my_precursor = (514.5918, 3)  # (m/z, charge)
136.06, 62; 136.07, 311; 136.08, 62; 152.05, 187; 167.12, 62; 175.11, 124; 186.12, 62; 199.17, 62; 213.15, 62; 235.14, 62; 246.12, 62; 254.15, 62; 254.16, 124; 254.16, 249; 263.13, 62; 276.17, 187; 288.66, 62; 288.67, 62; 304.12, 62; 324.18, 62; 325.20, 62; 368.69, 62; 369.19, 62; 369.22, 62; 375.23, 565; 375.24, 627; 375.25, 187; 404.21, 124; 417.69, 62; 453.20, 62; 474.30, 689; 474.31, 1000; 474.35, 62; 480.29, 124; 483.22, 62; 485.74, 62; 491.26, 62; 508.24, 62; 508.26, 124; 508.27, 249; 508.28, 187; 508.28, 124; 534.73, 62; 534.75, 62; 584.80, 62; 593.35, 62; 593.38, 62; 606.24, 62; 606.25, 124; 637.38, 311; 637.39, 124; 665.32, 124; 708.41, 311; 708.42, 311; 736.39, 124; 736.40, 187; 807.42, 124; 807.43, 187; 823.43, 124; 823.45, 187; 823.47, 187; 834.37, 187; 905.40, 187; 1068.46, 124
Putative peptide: RPAS(+79.97)NLDAYVVTR
Assignment confidence: confident
Chemical formula: C63H105N20O23P
Mass error: +8.9 ppm
Share of listed intensity explained: 40%
Cleavages seen: 9 of 12
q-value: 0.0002
Peak annotations:
  276.17 y2
  375.23 y3
  474.30 y4
  637.38 y5
  708.41 y6
  823.43 y7
  254.16 b2
  325.20 b3
  606.24 b5
  834.37 b7
  417.69 b7++
  905.40 b8
  453.20 b8++
  1068.46 b9
  534.73 b9++
  508.27 b5-H3PO4
  736.39 b7-H3PO4
  368.69 b7-H3PO4++
  807.42 b8-H3PO4
  404.21 b8-H3PO4++
  485.74 b9-H3PO4++
  584.80 b11-H3PO4++

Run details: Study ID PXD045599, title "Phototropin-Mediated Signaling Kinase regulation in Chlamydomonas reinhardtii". The sample under study is from Chlamydomonas reinhardtii. The proteins were cleaved with trypsin. Run on TripleTOF 5600.